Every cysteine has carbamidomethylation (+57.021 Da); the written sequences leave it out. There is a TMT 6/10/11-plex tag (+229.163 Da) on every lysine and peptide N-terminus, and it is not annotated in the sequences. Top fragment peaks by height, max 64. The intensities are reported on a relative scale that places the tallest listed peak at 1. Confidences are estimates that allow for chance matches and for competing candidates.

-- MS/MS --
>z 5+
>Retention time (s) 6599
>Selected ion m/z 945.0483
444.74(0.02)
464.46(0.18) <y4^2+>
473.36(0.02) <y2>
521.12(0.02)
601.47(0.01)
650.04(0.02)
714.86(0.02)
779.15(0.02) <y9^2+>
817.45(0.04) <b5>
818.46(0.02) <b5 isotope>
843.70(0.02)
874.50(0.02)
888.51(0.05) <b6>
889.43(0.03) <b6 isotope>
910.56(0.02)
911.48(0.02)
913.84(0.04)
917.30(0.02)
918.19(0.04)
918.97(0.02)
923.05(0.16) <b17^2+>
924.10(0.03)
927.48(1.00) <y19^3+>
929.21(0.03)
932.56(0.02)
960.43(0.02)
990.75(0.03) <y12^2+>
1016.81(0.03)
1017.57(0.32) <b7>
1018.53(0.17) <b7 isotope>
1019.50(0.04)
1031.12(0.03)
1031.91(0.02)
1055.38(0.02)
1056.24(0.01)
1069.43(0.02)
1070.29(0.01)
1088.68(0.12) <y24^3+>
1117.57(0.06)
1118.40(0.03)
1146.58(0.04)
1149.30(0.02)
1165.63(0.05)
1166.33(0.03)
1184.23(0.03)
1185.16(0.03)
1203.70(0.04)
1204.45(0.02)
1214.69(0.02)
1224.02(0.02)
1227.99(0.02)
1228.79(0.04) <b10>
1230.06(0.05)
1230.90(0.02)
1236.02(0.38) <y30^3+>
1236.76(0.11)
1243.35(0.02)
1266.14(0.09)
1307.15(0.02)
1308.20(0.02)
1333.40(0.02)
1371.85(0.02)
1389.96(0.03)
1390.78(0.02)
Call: EEISEAEPGGGSSGDGRPPEESTQEM[Oxidation]M[Oxidation]EEEEEIPKPK
Conf.: 99%
Modified residues: oxidation on M26 and oxidation on M27
Molecular formula: C187[13C]12H317N46[15N]3O78S2
Mass error: -1.0 ppm
Bond coverage: 11 of 36
Protein: Eukaryotic peptide chain release factor GTP-binding subunit ERF3A (Gspt1, Q8R050)
Organism: Mus musculus
Order taken from the database: E1-E5, P8-G10, G11-S13, G14-R17, P19-E25, M26-E28, E29-I33, P34-K35, P36-K37

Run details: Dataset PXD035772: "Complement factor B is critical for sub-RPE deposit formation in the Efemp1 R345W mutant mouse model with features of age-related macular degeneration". The sample derives from Mus musculus. Digestion enzyme: trypsin. Peptides were fragmented with CID and the spectra were recorded on Orbitrap Fusion Lumos. The fragment scans are low resolution (about ±0.5 m/z).